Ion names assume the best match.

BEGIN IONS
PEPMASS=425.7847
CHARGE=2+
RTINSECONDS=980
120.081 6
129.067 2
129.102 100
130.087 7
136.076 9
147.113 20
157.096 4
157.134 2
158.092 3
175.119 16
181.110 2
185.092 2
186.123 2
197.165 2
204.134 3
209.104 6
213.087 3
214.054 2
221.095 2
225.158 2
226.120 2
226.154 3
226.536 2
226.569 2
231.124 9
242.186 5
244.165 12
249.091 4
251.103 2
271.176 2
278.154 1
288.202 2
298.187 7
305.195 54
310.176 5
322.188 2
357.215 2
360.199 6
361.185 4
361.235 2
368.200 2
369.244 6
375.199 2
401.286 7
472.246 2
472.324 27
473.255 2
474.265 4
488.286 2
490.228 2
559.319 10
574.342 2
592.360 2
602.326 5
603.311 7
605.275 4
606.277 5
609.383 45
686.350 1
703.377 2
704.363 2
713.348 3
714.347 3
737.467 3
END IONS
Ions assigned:
158.092 → y1-NH3+
175.119 → y1+
225.158 → b2-NH3+
242.186 → b2+
271.176 → y2-NH3+
288.202 → y2+
305.195 → y5++
322.188 → int(HAI)
361.235 → b3-H2O+
369.244 → y6++
401.286 → y3+
472.324 → y4+
592.360 → y5-NH3+
609.383 → y5+
Candidate: LKHAILR [confident, 99%]
Modifications: none
Molecular formula: C39H71N13O8
Matched intensity: 37%
Bonds covered: 6 of 6
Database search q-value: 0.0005

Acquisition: Sample source (organism): Fervidobacterium pennivorans DSM 9078. Experimental condition: strain: DSM 9078; genome: CP003260. Proteins were cut into peptides with trypsin. Data acquired on Orbitrap Exploris 480.